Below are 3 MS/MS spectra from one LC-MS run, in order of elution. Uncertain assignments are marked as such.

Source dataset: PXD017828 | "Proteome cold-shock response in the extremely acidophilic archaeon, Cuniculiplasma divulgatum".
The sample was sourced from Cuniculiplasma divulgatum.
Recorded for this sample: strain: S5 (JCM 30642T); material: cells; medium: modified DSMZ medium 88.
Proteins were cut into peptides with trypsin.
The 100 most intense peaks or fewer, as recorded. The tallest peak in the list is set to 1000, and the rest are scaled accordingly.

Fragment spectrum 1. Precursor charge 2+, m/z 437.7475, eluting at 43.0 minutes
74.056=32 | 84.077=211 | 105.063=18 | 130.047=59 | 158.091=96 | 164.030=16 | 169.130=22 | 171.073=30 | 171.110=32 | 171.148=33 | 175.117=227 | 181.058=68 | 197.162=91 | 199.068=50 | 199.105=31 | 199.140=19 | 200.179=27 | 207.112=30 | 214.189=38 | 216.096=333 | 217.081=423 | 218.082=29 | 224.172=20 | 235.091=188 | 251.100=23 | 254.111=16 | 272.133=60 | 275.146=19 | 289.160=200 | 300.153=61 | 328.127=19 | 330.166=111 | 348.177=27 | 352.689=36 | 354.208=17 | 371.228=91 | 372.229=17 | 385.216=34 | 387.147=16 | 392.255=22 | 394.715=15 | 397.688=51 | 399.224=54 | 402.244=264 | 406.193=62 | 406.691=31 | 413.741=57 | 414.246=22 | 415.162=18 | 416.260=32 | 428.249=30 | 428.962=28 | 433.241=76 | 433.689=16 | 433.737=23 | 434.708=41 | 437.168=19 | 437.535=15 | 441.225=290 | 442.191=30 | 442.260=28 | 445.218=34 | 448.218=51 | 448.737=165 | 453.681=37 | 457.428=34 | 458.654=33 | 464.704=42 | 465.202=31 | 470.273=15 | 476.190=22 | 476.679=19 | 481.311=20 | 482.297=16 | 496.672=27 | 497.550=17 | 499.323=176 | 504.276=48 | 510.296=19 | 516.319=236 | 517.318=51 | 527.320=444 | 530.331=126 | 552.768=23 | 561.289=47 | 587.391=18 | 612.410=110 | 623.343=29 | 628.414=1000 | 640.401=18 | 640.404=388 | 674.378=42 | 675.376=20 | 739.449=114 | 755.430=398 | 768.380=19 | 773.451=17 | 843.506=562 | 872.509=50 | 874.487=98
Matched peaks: 235.091 y2 +DT; 348.177 y3 +I; 371.228 b3 +KIE; 428.249 b4 +G; 527.320 b5 +V; 640.404 b6 +I; 755.430 b7 +D; 217.081 y2-18; 330.166 y3-18; 224.172 b2-18; 354.208 b3-17; 510.296 b5-17; 214.189 a2; 499.323 a5; 612.410 a6; 874.487 prec; 300.153 internal-IEG; 399.224 internal-IEGV; 218.082 y2-18 13C; 372.229 b3 13C
Matches:
1. KIEGVIDT | 95%
PTMs: none; Molecular formula: C38H67N9O14; Source protein: Transcriptional regulator (CPM_0496, A0A1N5TCG3); Position in protein: 62-69

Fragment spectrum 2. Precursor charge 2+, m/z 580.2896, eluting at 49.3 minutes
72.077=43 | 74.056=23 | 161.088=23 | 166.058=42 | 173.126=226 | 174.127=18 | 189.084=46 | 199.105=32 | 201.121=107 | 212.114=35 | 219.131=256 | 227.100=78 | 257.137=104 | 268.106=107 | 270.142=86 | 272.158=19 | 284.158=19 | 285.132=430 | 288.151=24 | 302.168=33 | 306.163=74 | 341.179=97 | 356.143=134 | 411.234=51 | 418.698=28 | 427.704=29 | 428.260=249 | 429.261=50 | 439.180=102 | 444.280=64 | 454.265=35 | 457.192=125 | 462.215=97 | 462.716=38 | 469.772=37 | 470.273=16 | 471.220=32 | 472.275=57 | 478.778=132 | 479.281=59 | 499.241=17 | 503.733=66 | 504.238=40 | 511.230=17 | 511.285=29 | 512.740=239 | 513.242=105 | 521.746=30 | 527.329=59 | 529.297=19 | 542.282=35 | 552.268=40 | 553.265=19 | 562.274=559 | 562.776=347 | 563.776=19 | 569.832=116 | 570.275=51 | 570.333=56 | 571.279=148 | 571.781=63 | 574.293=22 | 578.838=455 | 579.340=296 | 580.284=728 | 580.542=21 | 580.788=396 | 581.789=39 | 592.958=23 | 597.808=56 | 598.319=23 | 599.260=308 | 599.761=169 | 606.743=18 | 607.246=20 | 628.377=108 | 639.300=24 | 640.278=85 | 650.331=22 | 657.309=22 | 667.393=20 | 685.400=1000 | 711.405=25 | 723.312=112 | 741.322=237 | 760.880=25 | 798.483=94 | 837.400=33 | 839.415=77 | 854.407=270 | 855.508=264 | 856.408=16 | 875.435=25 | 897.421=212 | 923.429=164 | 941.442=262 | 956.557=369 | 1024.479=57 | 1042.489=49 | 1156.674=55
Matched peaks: 219.131 y2 +TV; 306.163 y3 +S; 875.435 y8; 285.132 b2 +FH; 511.230 b4 +PE; 640.278 b5 +E; 741.322 b6 +T; 854.407 b7 +L; 427.704 b7^2; 941.442 b8 +S; 471.220 b8^2; 1042.489 b9 +T; 521.746 b9^2; 201.121 y2-18; 288.151 y3-18; 723.312 b6-18; 418.698 b7-18^2; 923.429 b8-18; 462.215 b8-18^2; 1024.479 b9-18; 512.740 b9-18^2; 257.137 a2; 571.279 prec-18^2; 580.284 prec^2; 284.158 internal-TLS-18; 302.168 internal-TLS; 356.143 internal-PEE; 457.192 internal-PEET; 570.275 internal-PEETL; 657.309 internal-PEETLS; 462.716 b8-18^2 13C; 513.242 b9-18^2 13C; 571.781 prec-18^2 13C; 580.788 prec^2 13C
Matches:
1. FHPEETLSTV | 90%
PTMs: none; Molecular formula: C52H78N12O18; Source protein: Glutamate dehydrogenase (CPM_1207, A0A1N5V2F4); Position in protein: 75-84

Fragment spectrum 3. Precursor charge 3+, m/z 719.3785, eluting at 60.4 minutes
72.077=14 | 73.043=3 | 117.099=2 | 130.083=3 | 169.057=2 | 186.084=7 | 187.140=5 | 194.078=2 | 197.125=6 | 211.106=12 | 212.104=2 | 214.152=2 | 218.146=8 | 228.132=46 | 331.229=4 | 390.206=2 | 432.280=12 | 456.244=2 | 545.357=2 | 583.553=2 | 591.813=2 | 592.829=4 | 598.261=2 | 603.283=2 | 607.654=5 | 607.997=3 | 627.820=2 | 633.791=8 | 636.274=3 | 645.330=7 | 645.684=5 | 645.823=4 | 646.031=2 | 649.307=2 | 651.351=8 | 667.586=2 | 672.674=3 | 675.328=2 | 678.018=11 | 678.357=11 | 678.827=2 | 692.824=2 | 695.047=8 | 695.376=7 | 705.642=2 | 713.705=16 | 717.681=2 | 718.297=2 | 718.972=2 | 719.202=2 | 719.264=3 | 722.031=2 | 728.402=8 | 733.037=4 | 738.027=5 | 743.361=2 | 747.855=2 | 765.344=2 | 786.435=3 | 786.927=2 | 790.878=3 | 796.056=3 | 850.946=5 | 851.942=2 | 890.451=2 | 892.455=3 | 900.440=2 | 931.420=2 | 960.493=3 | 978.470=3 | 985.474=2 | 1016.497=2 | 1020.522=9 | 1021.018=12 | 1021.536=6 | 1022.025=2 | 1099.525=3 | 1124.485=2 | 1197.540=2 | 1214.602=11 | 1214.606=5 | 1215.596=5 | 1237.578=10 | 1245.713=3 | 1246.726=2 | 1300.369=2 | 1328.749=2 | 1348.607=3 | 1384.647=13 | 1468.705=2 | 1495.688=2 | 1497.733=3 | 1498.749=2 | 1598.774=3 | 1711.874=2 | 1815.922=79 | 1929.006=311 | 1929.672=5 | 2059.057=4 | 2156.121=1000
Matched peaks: 218.146 y2 +AK; 331.229 y3 +L; 432.280 y4 +T; 545.357 y5 +I; 1328.749 y13; 786.435 y15^2 +EN; 850.946 y16^2 +E; 1815.922 y17 +D; 1929.006 y18 +L; 228.132 b2 +VQ; 456.244 b4 +LD; 1020.522 y19-17^2; 211.106 b2-17; 1495.688 b14-17; 713.705 prec-17^3; 2156.121 prec; 1021.018 y19-17^2 13C
Matches:
1. VQLDEENMPITAGNVITLAK | 40%
2. something unlisted | 60%